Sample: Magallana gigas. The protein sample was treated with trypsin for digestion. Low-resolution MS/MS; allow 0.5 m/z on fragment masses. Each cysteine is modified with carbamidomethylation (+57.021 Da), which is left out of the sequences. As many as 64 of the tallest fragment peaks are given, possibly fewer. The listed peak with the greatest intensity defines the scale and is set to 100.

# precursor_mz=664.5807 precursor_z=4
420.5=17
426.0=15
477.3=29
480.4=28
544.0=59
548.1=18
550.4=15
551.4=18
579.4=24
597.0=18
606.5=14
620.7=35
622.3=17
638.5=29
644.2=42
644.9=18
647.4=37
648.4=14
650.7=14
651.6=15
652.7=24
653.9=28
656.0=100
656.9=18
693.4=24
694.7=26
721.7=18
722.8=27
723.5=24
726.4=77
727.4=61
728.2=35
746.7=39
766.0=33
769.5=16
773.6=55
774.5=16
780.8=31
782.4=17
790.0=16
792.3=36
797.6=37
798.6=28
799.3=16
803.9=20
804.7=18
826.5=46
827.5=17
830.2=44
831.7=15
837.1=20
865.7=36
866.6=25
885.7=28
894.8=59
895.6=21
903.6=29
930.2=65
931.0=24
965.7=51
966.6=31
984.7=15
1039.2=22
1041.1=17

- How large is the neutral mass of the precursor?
  It comes to 2654.294 Da, via (m/z − 1.00728) × 4.

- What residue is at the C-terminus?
  Lysine (K).

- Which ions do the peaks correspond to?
  y4 480.4
y5 579.4
b10++ 606.5
b16+++ 644.2
y6 726.4
b6 769.5
y13++ 773.6
b13++ 792.3
y7 797.6
y14++ 830.2
b14++ 865.7
y15++ 894.8
b15++ 930.2
b16++ 965.7
b17++ 1039.2

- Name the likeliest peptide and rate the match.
  1. KTEYCSVELTQDKFEAFVYAVK, very high